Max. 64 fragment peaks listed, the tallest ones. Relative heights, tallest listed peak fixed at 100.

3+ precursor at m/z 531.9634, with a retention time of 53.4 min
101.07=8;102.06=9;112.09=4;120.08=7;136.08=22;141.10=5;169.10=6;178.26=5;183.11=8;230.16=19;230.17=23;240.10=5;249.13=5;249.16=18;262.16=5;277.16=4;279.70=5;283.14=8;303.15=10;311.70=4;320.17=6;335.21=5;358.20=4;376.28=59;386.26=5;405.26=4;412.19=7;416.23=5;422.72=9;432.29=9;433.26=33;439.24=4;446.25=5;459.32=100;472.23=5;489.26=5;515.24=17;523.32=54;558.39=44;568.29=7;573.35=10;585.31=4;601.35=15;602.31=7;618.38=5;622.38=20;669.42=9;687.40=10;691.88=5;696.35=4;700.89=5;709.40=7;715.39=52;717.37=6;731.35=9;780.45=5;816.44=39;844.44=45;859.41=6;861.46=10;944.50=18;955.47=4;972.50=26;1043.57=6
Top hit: LYRPANEQVM[+15.9949]K[+229.1629] (prob. 0.99)
Monoisotopic mass: 1592.8548 Da
Error: +8.5 ppm
Backbone bonds with an ion: 8 of 10
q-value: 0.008
From protein: Large ribosomal subunit protein bL20 (rplT, B8FZK2)
Position in protein: 31-41
Neutral mass: 1592.868 Da
Peaks accounted for:
* 376.28 = y1
* 523.32 = y2
* 262.16 = y2++
* 622.38 = y3
* 311.70 = y3++
* 277.16 = b2
* 433.26 = b3
* 601.35 = b5
* 715.39 = b6
* 358.20 = b6++
* 844.44 = b7
* 422.72 = b7++
* 972.50 = b8
* 459.32 = y2-CH4SO
* 230.16 = y2-CH4SO++
* 558.39 = y3-CH4SO
* 279.70 = y3-CH4SO++
* 416.23 = b3-NH3
* 955.47 = b8-NH3
* 249.16 = a2
* 405.26 = a3
* 573.35 = a5
* 687.40 = a6
* 816.44 = a7
* 944.50 = a8
* 141.10 = int. PA-CO
* 169.10 = int. PA
* 283.14 = int. PAN
* 320.17 = int. YR
* 412.19 = int. PANE
* 439.24 = int. RPAN
* 101.07 = imm(Q)
* 102.06 = imm(E)
* 112.09 = imm(R-NH3)
* 136.08 = imm(Y)
* 230.17 = tag ion

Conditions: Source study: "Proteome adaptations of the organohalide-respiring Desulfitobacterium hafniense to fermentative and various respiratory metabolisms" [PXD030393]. The specimen is from Desulfitobacterium hafniense DCB-2. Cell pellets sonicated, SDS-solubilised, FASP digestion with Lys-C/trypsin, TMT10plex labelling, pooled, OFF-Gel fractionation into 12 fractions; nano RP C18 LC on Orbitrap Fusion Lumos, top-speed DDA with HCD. Experimental condition: strain: DCB-2; material: cells; extract: OFF-Gel peptide fraction; fraction: 11. The peptides come from proteins digested with trypsin. Precursors were fragmented using HCD; instrument: Orbitrap Fusion Lumos.